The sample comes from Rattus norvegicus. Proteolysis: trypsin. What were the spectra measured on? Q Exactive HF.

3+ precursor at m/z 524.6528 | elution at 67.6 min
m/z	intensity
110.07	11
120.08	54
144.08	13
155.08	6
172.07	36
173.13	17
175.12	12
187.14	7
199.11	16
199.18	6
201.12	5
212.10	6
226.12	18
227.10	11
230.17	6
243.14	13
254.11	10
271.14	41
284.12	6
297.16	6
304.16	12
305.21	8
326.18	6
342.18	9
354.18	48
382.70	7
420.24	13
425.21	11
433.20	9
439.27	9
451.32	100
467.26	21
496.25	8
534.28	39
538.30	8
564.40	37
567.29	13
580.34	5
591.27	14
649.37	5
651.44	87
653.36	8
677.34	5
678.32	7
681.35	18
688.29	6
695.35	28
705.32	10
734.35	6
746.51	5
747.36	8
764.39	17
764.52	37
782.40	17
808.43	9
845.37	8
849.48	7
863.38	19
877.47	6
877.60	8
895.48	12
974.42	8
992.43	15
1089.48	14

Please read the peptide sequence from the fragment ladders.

The uncharged mass of the precursor at m/z 524.6528 (3+) is 1570.937 Da.

y ions in order from the C-terminus, measured from water plus a proton (19.018):
y1 451.32: +432.30 = K(+304.21)
y2 564.40: +113.08 = L/I
y3 651.44: +87.04 = S
y4 764.52: +113.08 = L/I
y5 877.60: +113.08 = L/I
From: last y ion; to: whole peptide (MH+); difference: 694.34 = unidentified residues

With a proton (1.007) as the starting point, the b ladder from the N-terminus reads:
b2 172.07: +171.06 = tentatively G + N, order unknown
b3 271.14: +99.07 = V
b4 342.18: +71.04 = A
b6 496.25: +154.07 = tentatively G + P, order unknown
b7 567.29: +71.04 = A
b8 695.35: +128.06 = Q
b9 808.43: +113.08 = L/I

These steps get as far as {171.06}VA{154.07}AQLLSLK[+304.2071], leaving the gaps open. I and L are not distinguished.

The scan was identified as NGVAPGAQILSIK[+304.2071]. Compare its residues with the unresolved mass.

171.06: NG, 171.064 by calculation
154.07: PG, 154.074 by calculation
Whole peptide: calculated 1570.937 Da, measured 1570.937.

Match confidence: secure
Assigned peaks:
a2 144.08
internal PG 155.08
b2 172.07
internal LS-CO 173.13
internal LS 201.12
internal APG 226.12
a3 243.14
b3-NH3 254.11
b3 271.14
internal APGA 297.16
tag ion 305.21
b4 342.18
internal PGAQ 354.18
y1 451.32
internal PGAQI 467.26
b6 496.25
y2 564.40
b7 567.29
internal PGAQIL 580.34
y3 651.44
b8-H2O 677.34
b8-NH3 678.32
b8 695.35
y4-H2O 746.51
y4 764.52
b9 808.43
y5 877.60